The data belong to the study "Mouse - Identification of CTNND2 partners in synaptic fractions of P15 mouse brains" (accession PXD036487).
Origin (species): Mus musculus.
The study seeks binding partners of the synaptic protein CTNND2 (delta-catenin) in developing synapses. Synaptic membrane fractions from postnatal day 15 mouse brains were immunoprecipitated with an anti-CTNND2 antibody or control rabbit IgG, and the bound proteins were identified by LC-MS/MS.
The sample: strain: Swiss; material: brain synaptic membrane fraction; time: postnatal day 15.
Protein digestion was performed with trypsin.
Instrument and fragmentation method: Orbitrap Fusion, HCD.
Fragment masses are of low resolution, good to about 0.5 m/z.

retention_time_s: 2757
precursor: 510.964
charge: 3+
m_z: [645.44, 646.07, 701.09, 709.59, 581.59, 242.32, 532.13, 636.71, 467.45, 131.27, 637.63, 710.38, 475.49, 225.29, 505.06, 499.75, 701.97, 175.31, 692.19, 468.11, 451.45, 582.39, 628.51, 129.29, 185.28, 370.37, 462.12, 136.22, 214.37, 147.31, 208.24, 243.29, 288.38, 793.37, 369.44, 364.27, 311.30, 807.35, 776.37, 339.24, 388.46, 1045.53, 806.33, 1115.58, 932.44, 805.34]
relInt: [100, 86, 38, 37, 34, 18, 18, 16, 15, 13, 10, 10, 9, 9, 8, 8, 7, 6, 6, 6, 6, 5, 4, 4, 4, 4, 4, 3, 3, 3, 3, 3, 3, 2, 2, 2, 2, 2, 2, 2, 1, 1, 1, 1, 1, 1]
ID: LQQVIRDNLYLR
Confidence in the match: 99%
Next best: n/a
Molecular formula: C68H115N21O19
Calculated monoisotopic mass: 1529.8678 Da
Matched intensity: 50%
Bond coverage: 6 of 11
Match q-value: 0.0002
Organism: Mus musculus
Order not fixed by the main ion series: V4-R6, D7-Y10
Peaks accounted for:
136.22  immonium Y
175.31  y1
214.37  a2
225.29  b2-NH3
242.32  b2
288.38  y2
370.37  b3
475.49  y7 2+ or b8-H2O 2+
532.13  y8 2+ or b9-H2O 2+
581.59  y9 2+
636.71  y10-H2O 2+
645.44  y10 2+
709.59  y11 2+
793.37  y6